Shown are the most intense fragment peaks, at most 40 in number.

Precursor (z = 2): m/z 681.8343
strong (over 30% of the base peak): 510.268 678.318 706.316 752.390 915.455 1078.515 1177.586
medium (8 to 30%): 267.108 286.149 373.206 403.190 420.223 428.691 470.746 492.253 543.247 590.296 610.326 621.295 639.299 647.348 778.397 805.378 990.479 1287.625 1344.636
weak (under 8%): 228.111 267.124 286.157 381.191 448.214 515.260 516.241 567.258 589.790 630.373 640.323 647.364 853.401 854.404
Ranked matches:
1) GQVYYLEHPEK (0.99)
Mods: none; Elemental formula: C63H91N15O19; Monoisotopic mass: 1361.6616 Da; Intensity explained: 62%; Bonds covered: 7 of 10; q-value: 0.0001; Organism: Bos taurus; Measured neutral mass: 1361.654 Da
Peak identities: 373.206 (y3), 510.268 (y4), 639.299 (y5), 752.390 (y6), 915.455 (y7), 1078.515 (y8), 1177.586 (y9), 448.214 (b4), 853.401 (b7), 990.479 (b8), 492.253 (y4-H2O), 621.295 (y5-H2O), 1287.625 (y10-H2O), 420.223 (a4), 267.108 (int EH), 854.404 (b7 13C)

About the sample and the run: Sample source (organism): Bos taurus. Conditions of this sample: strain: Holstein (donor dams); material: pooled embryos; setting: developed in vivo; time: blastocyst. Protein cleavage by trypsin. Spectrometer: timsTOF Pro.